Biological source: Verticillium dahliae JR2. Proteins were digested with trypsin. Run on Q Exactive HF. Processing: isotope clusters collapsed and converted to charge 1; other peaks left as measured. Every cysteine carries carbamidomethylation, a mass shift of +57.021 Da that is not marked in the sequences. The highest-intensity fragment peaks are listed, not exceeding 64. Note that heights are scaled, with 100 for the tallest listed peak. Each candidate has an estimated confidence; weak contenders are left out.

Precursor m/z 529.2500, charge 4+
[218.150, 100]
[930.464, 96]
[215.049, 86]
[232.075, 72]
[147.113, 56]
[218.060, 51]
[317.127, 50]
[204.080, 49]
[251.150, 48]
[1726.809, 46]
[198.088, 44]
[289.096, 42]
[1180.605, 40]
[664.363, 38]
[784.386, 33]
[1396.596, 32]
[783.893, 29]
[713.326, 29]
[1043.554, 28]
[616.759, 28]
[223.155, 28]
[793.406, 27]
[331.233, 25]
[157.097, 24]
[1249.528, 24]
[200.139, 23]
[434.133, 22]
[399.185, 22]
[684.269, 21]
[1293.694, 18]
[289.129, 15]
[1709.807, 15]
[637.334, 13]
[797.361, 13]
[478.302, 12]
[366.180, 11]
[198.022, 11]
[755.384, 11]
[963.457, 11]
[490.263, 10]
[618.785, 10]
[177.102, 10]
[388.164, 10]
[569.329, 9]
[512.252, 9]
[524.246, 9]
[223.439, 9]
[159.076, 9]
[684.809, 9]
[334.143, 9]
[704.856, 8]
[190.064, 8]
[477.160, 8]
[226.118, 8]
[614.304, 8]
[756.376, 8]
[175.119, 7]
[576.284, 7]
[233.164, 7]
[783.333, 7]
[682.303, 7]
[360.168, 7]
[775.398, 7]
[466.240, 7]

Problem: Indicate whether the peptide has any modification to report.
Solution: None to report.

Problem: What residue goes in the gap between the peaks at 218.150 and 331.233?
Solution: Gap of 113.083 observed, consistent with residue mass 113.084 for leucine or isoleucine (L/I).

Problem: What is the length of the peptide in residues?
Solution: A total of 19 residues.

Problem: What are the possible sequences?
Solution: ACGVCGTDLHIHEGEFIAK
How sure: confident
Also possible: nothing close

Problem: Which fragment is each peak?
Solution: y1 +K at 147.113, y2 +A at 218.150, y3 +I at 331.233, y4 +F at 478.302, y6 +GE at 664.363, y7 +E at 793.406, y8 +H at 930.464, y9 +I at 1043.554, y10 +H at 1180.605, y11 +L at 1293.694, y12++ +D at 704.856, y13++ +T at 755.384, y14++ +G at 783.893, y15 +C at 1726.809, y15+++ at 576.284, b2 +AC at 232.075, b3 +G at 289.096, b4 +V at 388.164, y2-H2O at 200.139, y7-H2O at 775.398, y15-NH3 at 1709.807, a2 at 204.080, a4 at 360.168, internal GV at 157.097, internal GT at 159.076, internal CG-CO at 190.064, internal CG at 218.060, internal LH-CO at 223.155, internal LH at 251.150, internal CGV at 317.127, internal CGTD at 434.133, internal CGVC at 477.160

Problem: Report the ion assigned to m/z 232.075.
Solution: m/z 232.075 is identified as b2, representing the first 2 residues (AC), charge 1+.

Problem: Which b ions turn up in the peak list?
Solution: b2, b3 and b4.

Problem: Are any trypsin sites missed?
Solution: No missed cleavages.